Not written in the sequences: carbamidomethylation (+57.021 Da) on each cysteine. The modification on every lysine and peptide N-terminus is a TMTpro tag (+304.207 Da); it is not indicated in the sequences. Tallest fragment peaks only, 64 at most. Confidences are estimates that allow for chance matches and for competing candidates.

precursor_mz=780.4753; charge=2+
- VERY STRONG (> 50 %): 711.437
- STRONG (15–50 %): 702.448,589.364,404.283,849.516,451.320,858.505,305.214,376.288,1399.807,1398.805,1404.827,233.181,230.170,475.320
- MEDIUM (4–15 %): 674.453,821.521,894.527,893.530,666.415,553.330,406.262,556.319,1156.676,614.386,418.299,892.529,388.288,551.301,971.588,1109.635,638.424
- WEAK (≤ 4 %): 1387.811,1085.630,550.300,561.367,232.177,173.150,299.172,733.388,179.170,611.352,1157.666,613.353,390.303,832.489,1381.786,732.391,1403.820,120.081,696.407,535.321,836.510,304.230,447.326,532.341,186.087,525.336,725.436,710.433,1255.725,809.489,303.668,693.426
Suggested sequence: VANLFPYK [50%]; or VANIFPYK [50%]
Peak annotations under the best match: y3+ = 711.44 | b4+ = 702.45 | b3+ = 589.36 | b1+ = 404.28 | b5+ = 849.52 | y1+ = 451.32 | y4+ = 858.51 | tag ion = 305.21 | a1+ = 376.29 | b2+ = 475.32 | a4+ = 674.45 | a5+ = 821.52 | y7+ = 1156.68 | y2+ = 614.39 | y5+ = 971.59 | b7+ = 1109.64 | y6+ = 1085.63 | a3+ = 561.37 | internal ANL = 299.17 | b5-NH3+ = 832.49 | immonium F = 120.08 | a2+ = 447.33 | internal AN = 186.09 | y3-H2O+ = 693.43

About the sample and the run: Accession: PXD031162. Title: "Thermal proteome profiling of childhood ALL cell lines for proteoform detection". Sample from Homo sapiens. Digestion: trypsin. Run on Q Exactive HF, fragmented with HCD.